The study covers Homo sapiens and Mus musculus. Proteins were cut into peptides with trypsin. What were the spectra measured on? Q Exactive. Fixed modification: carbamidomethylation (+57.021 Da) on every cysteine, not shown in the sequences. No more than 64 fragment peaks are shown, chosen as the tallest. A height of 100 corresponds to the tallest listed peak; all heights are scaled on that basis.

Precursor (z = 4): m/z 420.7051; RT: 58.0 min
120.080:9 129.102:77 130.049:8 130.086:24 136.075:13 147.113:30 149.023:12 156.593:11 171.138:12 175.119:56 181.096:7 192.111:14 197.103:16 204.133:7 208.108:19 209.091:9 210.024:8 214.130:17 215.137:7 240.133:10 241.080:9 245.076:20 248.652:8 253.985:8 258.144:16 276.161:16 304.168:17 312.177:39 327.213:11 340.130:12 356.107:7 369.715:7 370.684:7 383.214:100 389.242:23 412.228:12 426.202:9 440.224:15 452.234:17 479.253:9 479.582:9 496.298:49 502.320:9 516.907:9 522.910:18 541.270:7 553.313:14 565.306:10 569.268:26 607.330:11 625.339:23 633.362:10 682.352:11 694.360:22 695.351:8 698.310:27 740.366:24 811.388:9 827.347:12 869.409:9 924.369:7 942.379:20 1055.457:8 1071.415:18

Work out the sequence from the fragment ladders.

With a charge of 4+, the precursor at m/z 420.7051 amounts to 1678.791 Da as a neutral molecule.

y ladder, starting at 19.018 for water plus a proton, read from the C-terminus:
y1 175.119: +156.101 = R
y2 312.177: +137.058 = H
y3 383.214: +71.037 = A
y4 496.298: +113.084 = L/I
y5 625.339: +129.041 = E
y6 740.366: +115.027 = D
y7 869.409: +129.043 = E
Last y ion to whole peptide (MH+): 810.39 = a gap (residues unknown)

b ions, from the N-terminus, starting at a proton (1.007):
b(n) 327.213: +326.206 = a gap (residues unknown)
b(n) 553.313: +226.100 = a gap that could be E + P
b(n) 682.352: +129.039 = E
b(n) 811.388: +129.036 = E
b(n) 1055.457: +244.069 = a gap that could be D + E, or M(+15.99) + P

That gives {326.206}{226.100}EEEDELAHR; these steps do not settle the rest. I and L are not distinguished.

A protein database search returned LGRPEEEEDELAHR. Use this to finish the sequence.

Gap 326.206 -> LGR (326.207)
Gap 226.100 -> PE (226.095)
Peptide mass: 1678.791 Da (calculated).

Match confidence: 99%
Annotation: 383.214 = y3, 175.119 = y1, 496.298 = y4, 312.177 = y2, 740.366 = y6, 625.339 = y5, 245.076 = int ED, 522.910 = y13^3, 304.168 = y5-H2O^2, 214.130 = int GR, 440.224 = int GRPE, 192.111 = y3^2, 553.313 = b5, 156.593 = y2^2, 682.352 = b6, 607.330 = y5-H2O, 327.213 = b3, 426.202 = y7-H2O^2, 869.409 = y7, 811.388 = b7, 248.652 = y4^2, 1055.457 = b9, 370.684 = y6^2